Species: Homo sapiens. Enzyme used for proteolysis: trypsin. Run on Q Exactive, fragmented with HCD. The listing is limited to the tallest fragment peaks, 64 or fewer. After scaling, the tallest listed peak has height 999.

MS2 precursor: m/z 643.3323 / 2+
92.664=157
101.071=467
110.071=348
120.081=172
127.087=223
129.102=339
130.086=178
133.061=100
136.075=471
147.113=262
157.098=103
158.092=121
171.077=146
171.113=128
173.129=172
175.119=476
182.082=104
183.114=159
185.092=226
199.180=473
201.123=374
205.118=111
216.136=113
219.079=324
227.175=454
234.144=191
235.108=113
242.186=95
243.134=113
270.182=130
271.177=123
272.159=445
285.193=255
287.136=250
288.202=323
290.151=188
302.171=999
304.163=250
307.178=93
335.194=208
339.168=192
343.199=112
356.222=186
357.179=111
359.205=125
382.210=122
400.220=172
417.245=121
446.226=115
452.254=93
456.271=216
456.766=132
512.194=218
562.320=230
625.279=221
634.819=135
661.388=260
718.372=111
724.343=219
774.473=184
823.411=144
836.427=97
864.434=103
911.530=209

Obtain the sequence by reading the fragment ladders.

Precursor neutral mass is 1284.650 Da (m/z 643.3323, charge state 2+).

Stepping through the y ions from the C-terminus, beginning from water plus a proton (19.018):
y1 147.113: +128.095 = K
y2 234.144: +87.031 = S
y3 335.194: +101.050 = T
y5 562.320: +227.126 = a gap that could be A + R, or L/I + N, or Q + V
y6 661.388: +99.068 = V
y7 774.473: +113.085 = L/I
y8 911.530: +137.057 = H
Step from the final y ion to the whole peptide (MH+): 374.13 = an open gap

For the b series, read from the N-terminus and start from a proton (1.007):
b 512.194: +511.187 = an open gap
b 625.279: +113.085 = L/I
b 724.343: +99.064 = V
b 823.411: +99.068 = V

Across the two ladders, b 823.411 to the complement of y 335.194: 128.06 = Q

Sequence with mass gaps: (374.13 Da)HLVVQTSK. Read L as L or I.

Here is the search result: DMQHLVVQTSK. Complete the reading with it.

374.13 Da is DMQ, whose residues add up to 374.126.
Total: 1284.650 Da calculated, 1284.650 Da from the precursor.

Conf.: firm, 99%
Peak identities:
- 101.071: immonium Q
- 110.071: immonium H
- 129.102: y1-H2O
- 219.079: a2
- 147.113: y1
- 661.388: y6
- 562.320: y5
- 625.279: b5
- 724.343: b6
- 512.194: b4
- 456.271: y8++
- 911.530: y8
- 335.194: y3
- 234.144: y2
- 774.473: y7
- 130.086: y1-NH3
- 823.411: b7
- 634.819: prec-NH3++
- 446.226: y4-NH3
- 216.136: y2-H2O